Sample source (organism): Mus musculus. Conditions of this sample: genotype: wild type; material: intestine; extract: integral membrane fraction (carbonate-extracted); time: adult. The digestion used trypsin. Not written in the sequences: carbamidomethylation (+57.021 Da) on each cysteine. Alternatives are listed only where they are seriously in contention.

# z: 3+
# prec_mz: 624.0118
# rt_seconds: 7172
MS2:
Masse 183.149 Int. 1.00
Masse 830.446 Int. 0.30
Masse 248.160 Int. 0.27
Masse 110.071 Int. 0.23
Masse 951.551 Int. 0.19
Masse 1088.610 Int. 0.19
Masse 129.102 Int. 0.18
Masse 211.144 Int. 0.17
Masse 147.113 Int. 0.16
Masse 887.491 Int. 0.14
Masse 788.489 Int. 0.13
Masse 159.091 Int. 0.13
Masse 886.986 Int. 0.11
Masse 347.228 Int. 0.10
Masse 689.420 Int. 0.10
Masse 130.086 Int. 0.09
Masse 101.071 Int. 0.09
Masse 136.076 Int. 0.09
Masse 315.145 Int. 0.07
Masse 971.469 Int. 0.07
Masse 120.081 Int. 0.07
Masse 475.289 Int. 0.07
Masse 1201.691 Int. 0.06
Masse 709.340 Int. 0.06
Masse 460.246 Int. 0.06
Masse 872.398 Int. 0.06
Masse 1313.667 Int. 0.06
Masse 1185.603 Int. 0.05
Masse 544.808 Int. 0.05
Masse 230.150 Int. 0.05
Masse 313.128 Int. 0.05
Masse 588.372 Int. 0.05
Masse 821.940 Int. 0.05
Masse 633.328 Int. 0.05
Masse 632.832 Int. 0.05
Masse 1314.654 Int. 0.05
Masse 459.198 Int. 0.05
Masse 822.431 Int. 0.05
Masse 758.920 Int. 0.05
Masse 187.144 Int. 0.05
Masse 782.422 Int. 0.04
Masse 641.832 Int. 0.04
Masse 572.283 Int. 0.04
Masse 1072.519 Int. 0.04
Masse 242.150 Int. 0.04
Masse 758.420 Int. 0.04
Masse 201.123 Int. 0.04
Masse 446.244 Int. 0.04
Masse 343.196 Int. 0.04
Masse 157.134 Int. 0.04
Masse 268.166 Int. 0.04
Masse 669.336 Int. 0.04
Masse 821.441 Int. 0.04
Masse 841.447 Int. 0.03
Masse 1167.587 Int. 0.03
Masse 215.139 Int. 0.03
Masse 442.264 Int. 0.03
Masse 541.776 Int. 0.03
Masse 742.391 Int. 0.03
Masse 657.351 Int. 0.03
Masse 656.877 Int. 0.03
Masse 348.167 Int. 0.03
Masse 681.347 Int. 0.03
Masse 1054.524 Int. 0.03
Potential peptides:
1. PIGSWQLHYVTLQVTK, 99%
Mods: none
Elemental formula: C88H136N22O23
Taxon: Mus musculus
Neutral mass: 1869.014 Da
Specificity: one end was not made by the enzyme
Residues the ladder does not order: W5-Q6
Interpreted peaks: y1 +K = 147.11 | y2 +T = 248.16 | y3 +V = 347.23 | y4 +Q = 475.29 | y5 +L = 588.37 | y6 +T = 689.42 | y7 +V = 788.49 | y8 +Y = 951.55 | y9 +H = 1088.61 | y9++ = 544.81 | y10 +L = 1201.69 | y12++ +WQ = 758.42 | y14++ +GS = 830.45 | y15++ +I = 886.99 | b2 +PI = 211.14 | b3 +G = 268.17 | b6 +SWQ = 669.34 | b7 +L = 782.42 | b8++ +H = 460.25 | b9++ +Y = 541.78 | b11++ +VT = 641.83 | y1-H2O = 129.10 | y1-NH3 = 130.09 | y2-H2O = 230.15 | y14-H2O++ = 821.44 | y14-NH3++ = 821.94 | b11-H2O++ = 632.83 | a2 = 183.15 | internal-TL-CO = 187.14 | internal-VT = 201.12 | internal-TL = 215.14 | internal-QL = 242.15 | internal-WQ = 315.15 | internal-TLQ = 343.20 | internal-VTLQ = 442.26 | internal-GSWQ = 459.20 | imm(Q) = 101.07 | imm(H) = 110.07 | imm(Y) = 136.08 | imm(W) = 159.09 | b11-H2O++ isotope = 633.33 | y12++ isotope = 758.92 | y15++ isotope = 887.49